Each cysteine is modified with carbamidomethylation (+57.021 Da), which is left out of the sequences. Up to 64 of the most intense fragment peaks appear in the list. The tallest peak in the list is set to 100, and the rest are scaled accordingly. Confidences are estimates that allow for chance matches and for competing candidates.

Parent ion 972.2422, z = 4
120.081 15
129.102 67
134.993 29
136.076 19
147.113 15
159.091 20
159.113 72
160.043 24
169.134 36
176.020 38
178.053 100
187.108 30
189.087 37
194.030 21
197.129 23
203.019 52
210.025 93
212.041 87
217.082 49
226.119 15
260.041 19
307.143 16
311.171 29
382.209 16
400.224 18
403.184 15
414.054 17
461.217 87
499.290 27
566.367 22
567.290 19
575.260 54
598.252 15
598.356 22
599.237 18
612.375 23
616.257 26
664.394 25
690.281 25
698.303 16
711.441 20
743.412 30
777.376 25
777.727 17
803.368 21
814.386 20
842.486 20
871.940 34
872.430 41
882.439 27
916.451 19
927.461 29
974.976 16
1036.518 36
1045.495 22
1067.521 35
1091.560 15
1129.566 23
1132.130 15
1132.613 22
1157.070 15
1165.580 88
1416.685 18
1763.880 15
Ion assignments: 147.113 (y1) | 307.143 (y2) | 461.217 (y4) | 575.260 (y5) | 690.281 (y6) | 803.368 (y7) | 916.451 (y8) | 1045.495 (y9) | 1416.685 (y13) | 777.376 (y14 2+) | 1763.880 (y16) | 882.439 (y16 2+) | 974.976 (y18 2+) | 1067.521 (y20 2+) | 1165.580 (y22 2+) | 217.082 (b2) | 616.257 (b6) | 814.386 (b8) | 129.102 (y1-H2O) | 1157.070 (y22-NH3 2+) | 598.252 (b6-H2O) | 698.303 (b7-NH3) | 189.087 (a2) | 311.171 (int. PVN) | 382.209 (int. PVNA) | 567.290 (int. PVNAGQ)
Interpretation: SEGDNIVVGDKVVLMPVNAGQPLHASNVELLDNPGCK (90%)
Mods: only the fixed ones | Monoisotopic mass: 3884.9401 Da | Intensity explained: 40% | Backbone bonds with an ion: 17 of 36 | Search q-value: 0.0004 | Protein: Inositol 1,4,5-trisphosphate-gated calcium channel ITPR2 (Itpr2, Q9Z329) | Protein positions: 171-207

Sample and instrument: The sample is from Mus musculus. Experimental condition: material: testis lysate; treatment: immunoprecipitation with anti-SMG7. Protease: trypsin. MS/MS on LTQ Orbitrap Elite, fragmentation by HCD.